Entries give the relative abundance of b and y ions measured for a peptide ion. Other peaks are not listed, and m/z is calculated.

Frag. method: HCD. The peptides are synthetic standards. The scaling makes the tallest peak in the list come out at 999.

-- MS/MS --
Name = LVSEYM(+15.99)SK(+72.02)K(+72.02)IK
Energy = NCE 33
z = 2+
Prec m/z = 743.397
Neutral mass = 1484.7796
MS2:
(147.113, 654) (y1+)
(213.160, 734) (b2+)
(260.197, 221) (y2+)
(300.192, 177) (b3+)
(460.313, 473) (y3+)
(529.284, 173) (y7++)
(660.429, 226) (y4+)
(747.461, 896) (y5+)
(894.496, 478) (y6+)
(1057.560, 435) (y7+)
(1186.602, 191) (y8+)
(1273.634, 999) (y9+)

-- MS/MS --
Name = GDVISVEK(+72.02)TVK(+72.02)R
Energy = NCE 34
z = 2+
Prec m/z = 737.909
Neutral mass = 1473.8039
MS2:
(173.056, 40) (b2+)
(175.119, 227) (y1+)
(272.124, 425) (b3+)
(375.235, 99) (y2+)
(385.208, 39) (b4+)
(472.240, 29) (b5+)
(474.303, 89) (y3+)
(575.351, 181) (y4+)
(775.467, 246) (y5+)
(904.510, 469) (y6+)
(1001.515, 19) (b9+)
(1003.578, 259) (y7+)
(1090.610, 999) (y8+)
(1203.694, 135) (y9+)

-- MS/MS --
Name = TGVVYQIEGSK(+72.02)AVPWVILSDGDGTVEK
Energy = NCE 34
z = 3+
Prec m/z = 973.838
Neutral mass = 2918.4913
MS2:
(147.113, 388) (y1+)
(159.076, 229) (b2+)
(258.145, 812) (b3+)
(357.213, 932) (b4+)
(533.293, 999) (y5+)
(705.341, 377) (y7+)
(820.368, 399) (y8+)
(843.441, 396) (y16++)
(844.438, 644) (b15++)
(890.462, 326) (b8+)
(907.400, 790) (y9+)
(1020.484, 539) (y10+)
(1133.568, 417) (y11+)
(1515.769, 380) (y14+)

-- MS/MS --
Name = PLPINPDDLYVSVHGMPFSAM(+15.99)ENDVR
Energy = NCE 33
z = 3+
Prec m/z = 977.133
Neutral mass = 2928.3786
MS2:
(175.119, 313) (y1+)
(211.144, 999) (b2+)
(274.187, 688) (y2+)
(308.197, 165) (b3+)
(389.214, 38) (y3+)
(421.281, 57) (b4+)
(503.257, 73) (y4+)
(535.324, 70) (b5+)
(591.266, 65) (y10++)
(632.300, 60) (y5+)
(753.827, 53) (y13++)
(862.430, 92) (b8+)
(937.404, 77) (y8+)
(975.515, 44) (b9+)
(1084.473, 95) (y9+)
(1181.526, 545) (y10+)
(1198.038, 117) (y21++)
(1255.060, 92) (y22++)
(1312.566, 110) (y11+)
(1328.607, 146) (b24++)
(1369.588, 228) (y12+)
(1506.646, 125) (y13+)
(1605.715, 47) (y14+)

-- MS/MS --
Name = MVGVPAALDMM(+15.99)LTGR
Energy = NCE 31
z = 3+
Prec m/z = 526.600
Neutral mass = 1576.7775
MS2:
(175.119, 366) (y1+)
(223.640, 19) (y4++)
(231.116, 871) (b2+)
(232.140, 404) (y2+)
(288.138, 999) (b3+)
(297.157, 121) (y5++)
(333.188, 850) (y3+)
(362.678, 154) (y6++)
(387.206, 559) (b4+)
(420.191, 33) (y7++)
(446.272, 979) (y4+)
(476.733, 20) (y8++)
(512.252, 65) (y9++)
(547.770, 32) (y10++)
(555.296, 206) (b6+)
(593.308, 759) (y5+)
(596.297, 482) (y11++)
(626.333, 382) (b7+)
(645.831, 14) (y12++)
(723.876, 29) (y14++)
(724.348, 509) (y6+)
(739.417, 64) (b8+)
(839.375, 837) (y7+)
(854.444, 144) (b9+)
(952.459, 233) (y8+)
(985.485, 21) (b10+)
(1023.496, 329) (y9+)
(1094.533, 218) (y10+)
(1132.520, 23) (b11+)
(1191.586, 43) (y11+)
(1245.604, 5) (b12+)

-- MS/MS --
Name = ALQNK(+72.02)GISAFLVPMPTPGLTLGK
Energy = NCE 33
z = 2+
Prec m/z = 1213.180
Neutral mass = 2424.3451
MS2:
(147.113, 23) (y1+)
(185.128, 57) (b2+)
(204.134, 76) (y2+)
(313.187, 85) (b3+)
(317.218, 64) (y3+)
(418.266, 165) (y4+)
(427.230, 72) (b4+)
(531.350, 44) (y5+)
(556.313, 62) (y11++)
(627.346, 126) (b5+)
(662.389, 65) (y13++)
(684.367, 54) (b6+)
(685.424, 999) (y7+)
(786.472, 40) (y8+)
(797.452, 51) (b7+)
(883.525, 608) (y9+)
(1014.565, 108) (y10+)
(1102.589, 35) (b10+)
(1111.616, 824) (b21++)
(1111.618, 824) (y11+)
(1210.686, 136) (y12+)
(1323.771, 51) (y13+)
(1470.839, 43) (y14+)
(1541.876, 23) (y15+)
(1628.908, 73) (y16+)

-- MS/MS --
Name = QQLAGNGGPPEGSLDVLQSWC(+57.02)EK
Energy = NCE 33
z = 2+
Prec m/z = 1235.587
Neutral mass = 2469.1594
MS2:
(147.113, 258) (y1+)
(257.124, 648) (b2+)
(370.208, 376) (b3+)
(436.186, 576) (y3+)
(622.265, 450) (y4+)
(709.297, 999) (y5+)
(837.356, 376) (y6+)
(872.914, 639) (y15++)
(950.440, 600) (y7+)
(1049.501, 312) (b11+)
(1049.508, 312) (y8+)
(1106.522, 774) (b12+)
(1107.528, 288) (y21++)
(1164.535, 409) (y9+)
(1193.555, 558) (b13+)
(1277.620, 211) (y10+)
(1421.666, 505) (b15+)
(1421.673, 505) (y12+)
(1647.768, 219) (y14+)
(1744.821, 280) (y15+)

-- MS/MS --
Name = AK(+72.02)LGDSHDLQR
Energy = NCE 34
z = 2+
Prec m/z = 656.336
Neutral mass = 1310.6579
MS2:
(175.119, 191) (y1+)
(272.160, 791) (b2+)
(303.178, 64) (y2+)
(334.677, 26) (y5++)
(378.193, 53) (y6++)
(385.245, 89) (b3+)
(416.262, 257) (y3+)
(435.707, 31) (y7++)
(442.266, 8) (b4+)
(464.218, 109) (y8++)
(520.760, 228) (y9++)
(531.289, 135) (y4+)
(557.293, 8) (b5+)
(620.818, 84) (y10++)
(644.325, 5) (b6+)
(668.347, 127) (y5+)
(755.379, 468) (y6+)
(781.384, 11) (b7+)
(870.406, 127) (y7+)
(896.411, 33) (b8+)
(927.428, 902) (y8+)
(1009.495, 11) (b9+)
(1040.512, 999) (y9+)
(1137.553, 19) (b10+)
(1240.628, 6) (y10+)

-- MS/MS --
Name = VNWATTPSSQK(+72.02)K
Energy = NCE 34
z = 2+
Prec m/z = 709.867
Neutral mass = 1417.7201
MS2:
(147.113, 659) (y1+)
(214.119, 884) (b2+)
(347.229, 331) (y2+)
(400.198, 321) (b3+)
(471.235, 99) (b4+)
(475.287, 75) (y3+)
(562.320, 127) (y4+)
(572.283, 120) (b5+)
(649.352, 64) (y5+)
(746.404, 999) (y6+)
(847.452, 233) (y7+)
(944.447, 114) (b9+)
(948.500, 529) (y8+)

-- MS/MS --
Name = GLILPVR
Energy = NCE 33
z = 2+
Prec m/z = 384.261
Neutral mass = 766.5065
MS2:
(171.113, 216) (b2+)
(175.119, 490) (y1+)
(242.666, 8) (y4++)
(274.187, 37) (y2+)
(284.197, 102) (b3+)
(371.240, 999) (y3+)
(484.324, 742) (y4+)
(597.408, 617) (y5+)

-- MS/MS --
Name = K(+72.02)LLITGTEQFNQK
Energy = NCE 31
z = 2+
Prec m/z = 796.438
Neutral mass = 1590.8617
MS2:
(147.113, 86) (y1+)
(275.171, 49) (y2+)
(314.207, 734) (b2+)
(389.214, 196) (y3+)
(400.250, 2) (b7++)
(427.292, 999) (b3+)
(447.719, 12) (y7++)
(526.754, 7) (y9++)
(528.800, 6) (b9++)
(536.283, 130) (y4+)
(540.376, 40) (b4+)
(641.423, 18) (b5+)
(664.341, 140) (y5+)
(698.445, 5) (b6+)
(723.385, 2) (b12++)
(793.384, 49) (y6+)
(894.432, 72) (y7+)
(951.453, 298) (y8+)
(1052.501, 569) (y9+)
(1165.585, 270) (y10+)
(1203.662, 6) (b10+)
(1278.669, 253) (y11+)
(1391.753, 22) (y12+)

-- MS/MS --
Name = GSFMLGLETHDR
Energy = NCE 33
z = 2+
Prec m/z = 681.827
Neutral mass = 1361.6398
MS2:
(145.061, 13) (b2+)
(175.119, 210) (y1+)
(290.146, 41) (y2+)
(292.129, 272) (b3+)
(385.693, 10) (y6++)
(414.204, 30) (y7++)
(423.170, 64) (b4+)
(427.205, 54) (y3+)
(470.746, 59) (y8++)
(528.253, 175) (y4+)
(536.254, 43) (b5+)
(536.266, 43) (y9++)
(593.275, 14) (b6+)
(609.800, 22) (y10++)
(657.295, 187) (y5+)
(706.359, 10) (b7+)
(770.379, 139) (y6+)
(827.401, 999) (y7+)
(940.485, 567) (y8+)
(1071.525, 204) (y9+)
(1188.535, 6) (b11+)
(1218.594, 20) (y10+)

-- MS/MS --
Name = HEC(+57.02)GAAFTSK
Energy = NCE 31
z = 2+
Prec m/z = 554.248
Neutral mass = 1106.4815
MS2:
(147.113, 899) (y1+)
(234.145, 774) (y2+)
(267.109, 999) (b2+)
(313.621, 47) (b6++)
(335.193, 329) (y3+)
(421.197, 6) (y8++)
(427.139, 95) (b3+)
(437.679, 89) (b8++)
(482.261, 214) (y4+)
(484.161, 32) (b4+)
(485.719, 9) (y9++)
(624.335, 53) (y6+)
(626.235, 539) (b6+)
(681.357, 196) (y7+)
(773.304, 344) (b7+)
(841.387, 775) (y8+)
(874.351, 259) (b8+)
(961.383, 152) (b9+)
(970.430, 602) (y9+)